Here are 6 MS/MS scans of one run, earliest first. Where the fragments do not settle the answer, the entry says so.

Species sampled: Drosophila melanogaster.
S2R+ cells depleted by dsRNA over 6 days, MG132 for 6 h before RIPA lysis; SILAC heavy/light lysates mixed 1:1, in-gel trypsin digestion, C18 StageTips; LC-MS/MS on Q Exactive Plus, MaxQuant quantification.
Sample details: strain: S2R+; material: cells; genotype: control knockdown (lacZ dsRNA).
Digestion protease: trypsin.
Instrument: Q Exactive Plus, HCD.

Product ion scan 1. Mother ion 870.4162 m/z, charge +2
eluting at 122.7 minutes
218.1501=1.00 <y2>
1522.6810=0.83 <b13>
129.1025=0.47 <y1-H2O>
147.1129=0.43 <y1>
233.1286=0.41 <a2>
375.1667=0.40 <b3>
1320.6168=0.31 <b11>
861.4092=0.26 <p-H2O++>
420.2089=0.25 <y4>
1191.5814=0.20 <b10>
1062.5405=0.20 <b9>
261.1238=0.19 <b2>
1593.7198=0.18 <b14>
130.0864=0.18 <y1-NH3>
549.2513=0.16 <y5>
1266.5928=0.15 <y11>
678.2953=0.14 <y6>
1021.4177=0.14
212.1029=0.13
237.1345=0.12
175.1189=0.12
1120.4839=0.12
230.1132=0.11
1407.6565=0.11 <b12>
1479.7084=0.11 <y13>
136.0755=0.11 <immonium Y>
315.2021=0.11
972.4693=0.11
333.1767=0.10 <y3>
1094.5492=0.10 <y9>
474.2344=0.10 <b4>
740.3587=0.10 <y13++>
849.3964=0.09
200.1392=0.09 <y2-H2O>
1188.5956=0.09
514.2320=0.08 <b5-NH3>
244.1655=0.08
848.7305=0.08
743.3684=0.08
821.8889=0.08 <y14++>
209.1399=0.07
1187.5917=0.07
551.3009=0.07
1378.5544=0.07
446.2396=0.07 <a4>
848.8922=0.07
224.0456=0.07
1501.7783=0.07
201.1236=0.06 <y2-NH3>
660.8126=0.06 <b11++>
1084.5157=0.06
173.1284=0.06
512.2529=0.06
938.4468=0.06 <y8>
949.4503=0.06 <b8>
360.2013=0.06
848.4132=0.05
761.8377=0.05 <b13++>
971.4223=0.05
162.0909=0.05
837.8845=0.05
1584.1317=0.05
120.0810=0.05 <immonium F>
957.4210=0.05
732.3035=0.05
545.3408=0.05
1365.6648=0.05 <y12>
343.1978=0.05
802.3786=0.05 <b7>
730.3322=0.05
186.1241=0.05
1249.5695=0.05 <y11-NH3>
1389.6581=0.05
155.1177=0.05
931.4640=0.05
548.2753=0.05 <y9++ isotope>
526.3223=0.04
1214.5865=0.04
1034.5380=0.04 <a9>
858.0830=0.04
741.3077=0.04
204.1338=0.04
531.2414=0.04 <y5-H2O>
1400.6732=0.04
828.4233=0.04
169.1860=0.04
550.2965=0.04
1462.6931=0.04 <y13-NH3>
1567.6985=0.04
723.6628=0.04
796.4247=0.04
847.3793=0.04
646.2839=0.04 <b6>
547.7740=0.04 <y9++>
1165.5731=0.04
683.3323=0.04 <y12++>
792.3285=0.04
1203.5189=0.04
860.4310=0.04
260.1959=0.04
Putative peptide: [Delta:H(2)C(2)]-AYNVGDRFIEESDAK
Estimated confidence: probable

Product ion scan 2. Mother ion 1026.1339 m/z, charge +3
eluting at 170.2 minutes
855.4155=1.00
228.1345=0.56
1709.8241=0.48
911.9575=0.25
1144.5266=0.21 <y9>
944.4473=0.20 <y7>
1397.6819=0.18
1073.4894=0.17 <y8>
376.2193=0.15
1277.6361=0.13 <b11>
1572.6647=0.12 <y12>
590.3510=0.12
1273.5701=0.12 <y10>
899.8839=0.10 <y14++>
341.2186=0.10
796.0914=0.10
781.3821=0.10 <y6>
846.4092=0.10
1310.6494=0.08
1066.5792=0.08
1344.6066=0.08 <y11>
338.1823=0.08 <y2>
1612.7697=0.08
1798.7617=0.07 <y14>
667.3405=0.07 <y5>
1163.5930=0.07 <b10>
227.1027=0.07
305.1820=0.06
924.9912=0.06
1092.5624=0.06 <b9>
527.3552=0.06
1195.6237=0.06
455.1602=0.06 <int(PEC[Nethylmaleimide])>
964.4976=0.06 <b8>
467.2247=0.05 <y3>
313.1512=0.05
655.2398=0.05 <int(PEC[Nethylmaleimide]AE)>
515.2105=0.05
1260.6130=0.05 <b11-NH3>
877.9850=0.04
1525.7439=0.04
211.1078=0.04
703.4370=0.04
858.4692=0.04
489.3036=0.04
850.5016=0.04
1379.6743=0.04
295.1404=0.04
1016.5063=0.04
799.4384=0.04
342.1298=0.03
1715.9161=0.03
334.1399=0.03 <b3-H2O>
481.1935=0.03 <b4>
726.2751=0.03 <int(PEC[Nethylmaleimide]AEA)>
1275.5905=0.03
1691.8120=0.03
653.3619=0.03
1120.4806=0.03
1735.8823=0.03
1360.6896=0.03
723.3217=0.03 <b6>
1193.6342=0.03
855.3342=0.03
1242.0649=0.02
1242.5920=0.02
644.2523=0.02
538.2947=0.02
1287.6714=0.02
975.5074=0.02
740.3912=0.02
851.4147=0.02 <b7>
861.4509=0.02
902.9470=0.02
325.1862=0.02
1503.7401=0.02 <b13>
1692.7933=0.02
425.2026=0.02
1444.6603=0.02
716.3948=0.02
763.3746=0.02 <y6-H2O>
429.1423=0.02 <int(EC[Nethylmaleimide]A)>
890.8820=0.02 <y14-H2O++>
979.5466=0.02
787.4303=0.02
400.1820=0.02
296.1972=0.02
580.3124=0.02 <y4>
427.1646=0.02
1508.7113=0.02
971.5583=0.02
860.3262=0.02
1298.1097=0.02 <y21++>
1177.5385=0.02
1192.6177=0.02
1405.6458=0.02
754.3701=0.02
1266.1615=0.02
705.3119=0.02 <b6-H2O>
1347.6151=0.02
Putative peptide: TSYELEKLQANPEC[Nethylmaleimide]AEAEYNSLEYR picked at isotope +1
Estimated confidence: secure

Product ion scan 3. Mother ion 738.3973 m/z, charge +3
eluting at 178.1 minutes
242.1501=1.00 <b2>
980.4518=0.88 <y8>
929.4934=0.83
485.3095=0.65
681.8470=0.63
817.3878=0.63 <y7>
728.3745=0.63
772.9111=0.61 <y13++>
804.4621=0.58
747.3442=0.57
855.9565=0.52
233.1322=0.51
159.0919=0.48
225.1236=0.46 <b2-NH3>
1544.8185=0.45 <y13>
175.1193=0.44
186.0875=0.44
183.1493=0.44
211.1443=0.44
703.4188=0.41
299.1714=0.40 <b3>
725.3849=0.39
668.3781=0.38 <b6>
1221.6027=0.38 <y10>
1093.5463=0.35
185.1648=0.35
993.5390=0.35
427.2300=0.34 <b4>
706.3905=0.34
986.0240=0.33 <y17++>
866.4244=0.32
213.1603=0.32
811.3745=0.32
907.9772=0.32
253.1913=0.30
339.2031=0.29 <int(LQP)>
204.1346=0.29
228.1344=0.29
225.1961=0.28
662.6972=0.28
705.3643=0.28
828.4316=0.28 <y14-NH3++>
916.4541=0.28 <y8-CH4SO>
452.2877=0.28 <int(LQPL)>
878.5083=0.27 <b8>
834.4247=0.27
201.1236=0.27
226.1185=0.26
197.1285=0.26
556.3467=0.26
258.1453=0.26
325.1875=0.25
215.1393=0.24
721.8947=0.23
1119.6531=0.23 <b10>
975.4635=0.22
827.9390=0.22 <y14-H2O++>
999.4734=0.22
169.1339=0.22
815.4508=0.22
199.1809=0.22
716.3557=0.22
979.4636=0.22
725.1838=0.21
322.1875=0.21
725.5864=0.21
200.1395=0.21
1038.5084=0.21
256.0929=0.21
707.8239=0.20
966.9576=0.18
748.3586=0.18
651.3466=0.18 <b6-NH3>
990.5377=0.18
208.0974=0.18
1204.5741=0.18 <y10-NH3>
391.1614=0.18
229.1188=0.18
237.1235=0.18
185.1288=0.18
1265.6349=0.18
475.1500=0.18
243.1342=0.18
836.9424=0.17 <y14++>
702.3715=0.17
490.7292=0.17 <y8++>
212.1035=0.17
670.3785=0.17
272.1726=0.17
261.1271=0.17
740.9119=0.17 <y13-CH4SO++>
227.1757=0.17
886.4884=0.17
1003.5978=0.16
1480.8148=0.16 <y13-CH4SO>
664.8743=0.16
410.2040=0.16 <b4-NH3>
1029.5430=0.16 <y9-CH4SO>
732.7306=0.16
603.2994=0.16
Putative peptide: LQGQLQPLIQIYGEM[Oxidation]VTHK picked at isotope +1
Estimated confidence: secure

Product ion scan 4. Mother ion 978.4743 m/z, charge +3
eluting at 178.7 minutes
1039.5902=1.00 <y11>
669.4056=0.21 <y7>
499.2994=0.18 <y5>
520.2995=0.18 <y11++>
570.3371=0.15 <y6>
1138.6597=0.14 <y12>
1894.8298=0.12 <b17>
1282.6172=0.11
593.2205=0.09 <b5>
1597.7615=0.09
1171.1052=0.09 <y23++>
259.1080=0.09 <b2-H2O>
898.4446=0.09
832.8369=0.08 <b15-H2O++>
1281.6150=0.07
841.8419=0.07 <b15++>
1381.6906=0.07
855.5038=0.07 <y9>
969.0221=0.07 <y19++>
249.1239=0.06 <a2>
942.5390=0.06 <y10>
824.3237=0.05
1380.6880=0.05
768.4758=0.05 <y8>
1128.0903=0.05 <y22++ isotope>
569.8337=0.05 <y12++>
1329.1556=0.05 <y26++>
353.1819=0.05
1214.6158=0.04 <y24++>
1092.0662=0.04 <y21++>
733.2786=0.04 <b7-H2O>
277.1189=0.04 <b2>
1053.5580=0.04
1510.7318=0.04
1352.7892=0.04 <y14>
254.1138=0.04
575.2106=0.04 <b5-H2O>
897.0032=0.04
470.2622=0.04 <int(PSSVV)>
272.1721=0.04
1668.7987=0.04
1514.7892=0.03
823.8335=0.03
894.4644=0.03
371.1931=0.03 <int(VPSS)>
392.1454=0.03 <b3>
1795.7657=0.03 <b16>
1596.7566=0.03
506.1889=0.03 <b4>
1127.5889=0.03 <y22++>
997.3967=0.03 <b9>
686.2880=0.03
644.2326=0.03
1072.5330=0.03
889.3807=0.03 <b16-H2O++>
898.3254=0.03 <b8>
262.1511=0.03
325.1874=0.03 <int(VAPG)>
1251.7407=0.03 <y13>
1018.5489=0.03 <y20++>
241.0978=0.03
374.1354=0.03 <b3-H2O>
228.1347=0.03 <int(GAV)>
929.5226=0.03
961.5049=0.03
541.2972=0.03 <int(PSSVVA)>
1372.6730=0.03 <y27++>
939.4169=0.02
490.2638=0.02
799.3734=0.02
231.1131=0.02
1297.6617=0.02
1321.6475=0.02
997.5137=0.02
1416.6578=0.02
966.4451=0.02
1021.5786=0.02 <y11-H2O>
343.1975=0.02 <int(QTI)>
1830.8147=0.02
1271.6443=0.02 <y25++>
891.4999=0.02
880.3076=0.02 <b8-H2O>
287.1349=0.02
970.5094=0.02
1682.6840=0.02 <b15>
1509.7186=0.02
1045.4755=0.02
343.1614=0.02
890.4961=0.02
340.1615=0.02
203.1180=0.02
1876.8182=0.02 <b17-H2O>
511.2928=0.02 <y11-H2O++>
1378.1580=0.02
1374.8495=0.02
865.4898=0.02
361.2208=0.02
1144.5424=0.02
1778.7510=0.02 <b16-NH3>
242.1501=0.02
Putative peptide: [Acetyl]-FSDNSSAM[Oxidation]VGFDHQTIVPSSVVAPGAVR
Estimated confidence: favoured

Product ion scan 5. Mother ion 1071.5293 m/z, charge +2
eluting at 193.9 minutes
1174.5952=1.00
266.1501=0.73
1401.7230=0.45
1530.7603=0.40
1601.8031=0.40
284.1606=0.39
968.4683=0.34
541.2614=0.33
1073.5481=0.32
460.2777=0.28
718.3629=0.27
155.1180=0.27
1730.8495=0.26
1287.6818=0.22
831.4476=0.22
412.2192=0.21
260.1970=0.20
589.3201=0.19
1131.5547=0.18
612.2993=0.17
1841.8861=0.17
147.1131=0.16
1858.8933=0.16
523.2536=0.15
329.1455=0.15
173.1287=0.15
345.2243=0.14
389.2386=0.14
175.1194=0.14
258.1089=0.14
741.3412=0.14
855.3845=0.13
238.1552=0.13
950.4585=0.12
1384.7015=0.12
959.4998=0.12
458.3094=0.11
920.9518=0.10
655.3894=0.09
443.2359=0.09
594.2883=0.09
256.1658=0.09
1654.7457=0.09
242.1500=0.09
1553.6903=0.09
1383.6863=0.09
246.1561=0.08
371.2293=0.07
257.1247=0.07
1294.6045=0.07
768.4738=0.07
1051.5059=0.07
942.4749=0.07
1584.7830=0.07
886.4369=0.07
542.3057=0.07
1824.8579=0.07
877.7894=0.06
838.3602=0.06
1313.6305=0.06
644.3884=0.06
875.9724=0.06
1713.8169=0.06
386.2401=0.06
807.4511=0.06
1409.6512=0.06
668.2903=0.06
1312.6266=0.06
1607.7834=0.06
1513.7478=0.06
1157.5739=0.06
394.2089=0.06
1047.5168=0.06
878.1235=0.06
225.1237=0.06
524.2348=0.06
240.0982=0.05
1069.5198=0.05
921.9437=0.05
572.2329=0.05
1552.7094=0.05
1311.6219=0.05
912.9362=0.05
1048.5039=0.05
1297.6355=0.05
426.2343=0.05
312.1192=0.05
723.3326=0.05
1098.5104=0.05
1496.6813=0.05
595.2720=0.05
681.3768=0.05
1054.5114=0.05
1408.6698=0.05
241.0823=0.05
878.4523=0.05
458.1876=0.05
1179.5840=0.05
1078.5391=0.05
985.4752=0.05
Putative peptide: unassigned

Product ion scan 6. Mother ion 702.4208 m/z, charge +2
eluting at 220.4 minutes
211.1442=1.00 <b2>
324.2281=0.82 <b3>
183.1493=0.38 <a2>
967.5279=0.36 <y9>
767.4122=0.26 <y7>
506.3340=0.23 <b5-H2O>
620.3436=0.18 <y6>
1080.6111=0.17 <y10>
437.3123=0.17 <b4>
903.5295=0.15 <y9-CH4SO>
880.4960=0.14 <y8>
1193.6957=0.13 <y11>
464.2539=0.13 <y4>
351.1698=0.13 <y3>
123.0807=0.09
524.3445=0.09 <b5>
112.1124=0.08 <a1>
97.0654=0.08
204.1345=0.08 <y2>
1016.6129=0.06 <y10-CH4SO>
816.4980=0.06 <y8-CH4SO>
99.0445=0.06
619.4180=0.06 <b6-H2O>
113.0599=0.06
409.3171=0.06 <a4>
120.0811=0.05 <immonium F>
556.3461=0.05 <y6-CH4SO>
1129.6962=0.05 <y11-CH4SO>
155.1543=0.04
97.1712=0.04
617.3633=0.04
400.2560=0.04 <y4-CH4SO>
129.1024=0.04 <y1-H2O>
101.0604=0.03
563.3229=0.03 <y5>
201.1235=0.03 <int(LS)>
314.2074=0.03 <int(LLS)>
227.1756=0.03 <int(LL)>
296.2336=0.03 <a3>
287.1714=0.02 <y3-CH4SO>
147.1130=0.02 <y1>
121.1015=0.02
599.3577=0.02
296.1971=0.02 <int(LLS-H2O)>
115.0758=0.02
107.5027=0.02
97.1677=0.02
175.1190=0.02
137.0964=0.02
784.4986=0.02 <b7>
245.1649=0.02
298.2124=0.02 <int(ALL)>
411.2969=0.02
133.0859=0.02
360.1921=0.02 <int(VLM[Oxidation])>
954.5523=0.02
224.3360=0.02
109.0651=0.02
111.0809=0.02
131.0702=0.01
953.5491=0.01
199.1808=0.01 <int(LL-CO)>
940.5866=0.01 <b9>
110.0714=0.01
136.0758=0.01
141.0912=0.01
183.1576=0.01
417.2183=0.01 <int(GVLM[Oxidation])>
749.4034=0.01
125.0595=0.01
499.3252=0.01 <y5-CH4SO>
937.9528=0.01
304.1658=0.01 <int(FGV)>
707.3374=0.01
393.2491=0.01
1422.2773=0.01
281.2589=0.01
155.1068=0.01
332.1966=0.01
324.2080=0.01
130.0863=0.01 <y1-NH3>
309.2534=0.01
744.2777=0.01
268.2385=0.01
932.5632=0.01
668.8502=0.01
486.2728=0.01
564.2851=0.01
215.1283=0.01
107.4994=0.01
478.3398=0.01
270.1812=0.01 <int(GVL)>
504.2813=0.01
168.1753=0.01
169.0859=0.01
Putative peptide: [Delta:H(2)C(2)]-LALLSLFGVLM[Oxidation]GK
Estimated confidence: probable